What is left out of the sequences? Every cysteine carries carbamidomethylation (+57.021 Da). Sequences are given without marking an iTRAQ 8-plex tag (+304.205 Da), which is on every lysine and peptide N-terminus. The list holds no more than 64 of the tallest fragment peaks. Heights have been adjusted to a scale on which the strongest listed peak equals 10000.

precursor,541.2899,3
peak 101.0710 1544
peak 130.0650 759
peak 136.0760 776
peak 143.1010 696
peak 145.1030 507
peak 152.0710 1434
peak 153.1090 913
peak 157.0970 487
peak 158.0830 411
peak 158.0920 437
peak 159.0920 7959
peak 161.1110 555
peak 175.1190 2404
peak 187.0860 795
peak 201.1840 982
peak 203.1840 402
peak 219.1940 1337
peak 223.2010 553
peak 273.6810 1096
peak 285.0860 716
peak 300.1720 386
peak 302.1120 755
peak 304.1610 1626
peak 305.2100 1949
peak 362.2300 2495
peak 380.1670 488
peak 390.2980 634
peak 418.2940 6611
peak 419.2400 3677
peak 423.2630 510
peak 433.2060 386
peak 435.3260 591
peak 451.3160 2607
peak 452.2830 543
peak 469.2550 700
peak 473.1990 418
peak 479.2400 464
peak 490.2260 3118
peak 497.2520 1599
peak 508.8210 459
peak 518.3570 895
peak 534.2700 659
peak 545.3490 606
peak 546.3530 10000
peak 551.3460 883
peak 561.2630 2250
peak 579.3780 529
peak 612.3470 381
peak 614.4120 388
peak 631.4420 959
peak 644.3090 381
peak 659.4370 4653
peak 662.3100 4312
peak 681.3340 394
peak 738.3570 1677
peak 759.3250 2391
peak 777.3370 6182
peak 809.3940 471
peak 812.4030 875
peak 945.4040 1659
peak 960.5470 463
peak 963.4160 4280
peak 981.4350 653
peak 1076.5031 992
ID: LQIWDTAGQ(+0.98)ER, probable / LQLWDTAGQ(+0.98)ER, unlikely
Calculated monoisotopic mass: 1620.8414 Da
Matched intensity: 67%
Precursor neutral mass: 1620.848 Da
Assigned peaks under the best match:
peak 101.0710 1544 (imm Q)
peak 130.0650 759 (unassigned)
peak 136.0760 776 (unassigned)
peak 143.1010 696 (unassigned)
peak 145.1030 507 (unassigned)
peak 152.0710 1434 (unassigned)
peak 153.1090 913 (unassigned)
peak 157.0970 487 (unassigned)
peak 158.0830 411 (unassigned)
peak 158.0920 437 (y_1-NH3+)
peak 159.0920 7959 (imm W)
peak 161.1110 555 (unassigned)
peak 175.1190 2404 (y_1+)
peak 187.0860 795 (unassigned)
peak 201.1840 982 (unassigned)
peak 203.1840 402 (unassigned)
peak 219.1940 1337 (unassigned)
peak 223.2010 553 (unassigned)
peak 273.6810 1096 (unassigned)
peak 285.0860 716 (unassigned)
peak 300.1720 386 (int IW)
peak 302.1120 755 (int WD)
peak 304.1610 1626 (y_2+)
peak 305.2100 1949 (whole tag)
peak 362.2300 2495 (unassigned)
peak 380.1670 488 (y_7-H2O++)
peak 390.2980 634 (a_1+)
peak 418.2940 6611 (b_1+)
peak 419.2400 3677 (unassigned)
peak 423.2630 510 (unassigned)
peak 433.2060 386 (y_3+)
peak 435.3260 591 (unassigned)
peak 451.3160 2607 (unassigned)
peak 452.2830 543 (unassigned)
peak 469.2550 700 (unassigned)
peak 473.1990 418 (y_4-NH3+)
peak 479.2400 464 (unassigned)
peak 490.2260 3118 (y_4+)
peak 497.2520 1599 (unassigned)
peak 508.8210 459 (unassigned)
peak 518.3570 895 (a_2+)
peak 534.2700 659 (unassigned)
peak 545.3490 606 (unassigned)
peak 546.3530 10000 (b_2+)
peak 551.3460 883 (unassigned)
peak 561.2630 2250 (y_5+)
peak 579.3780 529 (unassigned)
peak 612.3470 381 (unassigned)
peak 614.4120 388 (unassigned)
peak 631.4420 959 (a_3+)
peak 644.3090 381 (unassigned)
peak 659.4370 4653 (b_3+)
peak 662.3100 4312 (y_6+)
peak 681.3340 394 (unassigned)
peak 738.3570 1677 (unassigned)
peak 759.3250 2391 (y_7-H2O+)
peak 777.3370 6182 (y_7+)
peak 809.3940 471 (unassigned)
peak 812.4030 875 (unassigned)
peak 945.4040 1659 (y_8-H2O+)
peak 960.5470 463 (b_5+)
peak 963.4160 4280 (y_8+)
peak 981.4350 653 (unassigned)
peak 1076.5031 992 (y_9+)

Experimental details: This sample is of Phaeodactylum tricornutum origin. Sample conditions: material: cells. The peptides come from proteins digested with trypsin. Data acquired on LTQ Orbitrap Velos.